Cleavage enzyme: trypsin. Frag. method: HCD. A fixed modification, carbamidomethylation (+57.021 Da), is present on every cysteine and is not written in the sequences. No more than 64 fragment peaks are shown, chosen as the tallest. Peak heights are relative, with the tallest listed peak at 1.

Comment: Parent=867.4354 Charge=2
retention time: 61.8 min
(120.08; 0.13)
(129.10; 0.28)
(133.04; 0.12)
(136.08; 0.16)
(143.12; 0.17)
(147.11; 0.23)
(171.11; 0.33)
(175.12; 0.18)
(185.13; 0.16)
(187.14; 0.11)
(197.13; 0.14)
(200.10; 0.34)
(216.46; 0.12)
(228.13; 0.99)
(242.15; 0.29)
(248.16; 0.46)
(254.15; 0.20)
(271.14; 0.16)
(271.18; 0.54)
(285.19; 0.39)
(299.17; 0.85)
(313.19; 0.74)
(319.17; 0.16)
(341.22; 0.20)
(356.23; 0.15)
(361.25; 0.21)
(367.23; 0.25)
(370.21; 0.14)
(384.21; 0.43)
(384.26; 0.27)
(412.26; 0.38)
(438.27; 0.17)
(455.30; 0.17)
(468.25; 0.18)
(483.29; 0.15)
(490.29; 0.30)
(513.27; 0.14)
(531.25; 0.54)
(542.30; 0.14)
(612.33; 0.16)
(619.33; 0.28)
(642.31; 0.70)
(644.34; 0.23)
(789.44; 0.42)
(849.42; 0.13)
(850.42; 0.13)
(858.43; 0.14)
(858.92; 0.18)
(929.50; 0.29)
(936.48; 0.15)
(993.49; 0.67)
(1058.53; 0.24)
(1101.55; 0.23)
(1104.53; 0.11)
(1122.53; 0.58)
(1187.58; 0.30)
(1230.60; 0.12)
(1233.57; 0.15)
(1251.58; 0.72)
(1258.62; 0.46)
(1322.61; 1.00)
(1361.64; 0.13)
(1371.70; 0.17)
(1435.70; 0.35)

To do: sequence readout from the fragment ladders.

Precursor neutral mass is 1732.856 Da (m/z 867.4354, charge state 2+).

Beginning at water plus a proton (19.018), read the y ions from the C-terminus:
y1 147.11: +128.09 = K
y2 248.16: +101.05 = T
y3 361.25: +113.09 = L/I
y4 490.29: +129.04 = E
y5 619.33: +129.04 = E
y7 789.44: +170.11 = a gap that could be A + V, or G + L/I
y8 936.48: +147.04 = M(+15.99)
y9 993.49: +57.01 = G
y10 1122.53: +129.04 = E
y11 1251.58: +129.05 = E
y12 1322.61: +71.03 = A
y13 1435.70: +113.09 = L/I
Gap between the last y ion and the whole peptide (MH+): 298.16 = a gap, not read here

b ladder, read from the N-terminal end, beginning with a proton (1.007):
b2 171.11: +170.10 = a gap that could be A + V, or G + L/I
b3 228.13: +57.02 = G
b4 299.17: +71.04 = A
b5 412.26: +113.09 = L/I
b6 483.29: +71.03 = A
b7 612.33: +129.04 = E

What the steps support is [gap 170.10]GALAEEGM[Oxidation][gap 170.11]EELTK; they leave the rest open. L stands for leucine or isoleucine, which have the same mass.

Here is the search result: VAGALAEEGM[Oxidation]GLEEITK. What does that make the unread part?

170.10 = VA (calculated 170.106)
170.11 = GL (calculated 170.106)
The whole peptide comes to 1732.855 Da, against 1732.856 measured.

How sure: near certain, 99%
Identified fragments:
  147.11 y1
  248.16 y2
  361.25 y3
  490.29 y4
  619.33 y5
  789.44 y7
  936.48 y8
  993.49 y9
  1122.53 y10
  1251.58 y11
  1322.61 y12
  1435.70 y13
  171.11 b2
  228.13 b3
  299.17 b4
  412.26 b5
  483.29 b6
  612.33 b7
  129.10 y1-H2O
  929.50 y9-CH4SO
  1058.53 y10-CH4SO
  1104.53 y10-H2O
  1187.58 y11-CH4SO
  1233.57 y11-H2O
  1258.62 y12-CH4SO
  1371.70 y13-CH4SO
  143.12 a2
  271.18 a4
  384.26 a5
  455.30 a6
  858.43 precursor-H2O++
  858.92 precursor-NH3++
  185.13 internal-AL
  200.10 internal-AGA
  242.15 internal-GAL
  313.19 internal-AGAL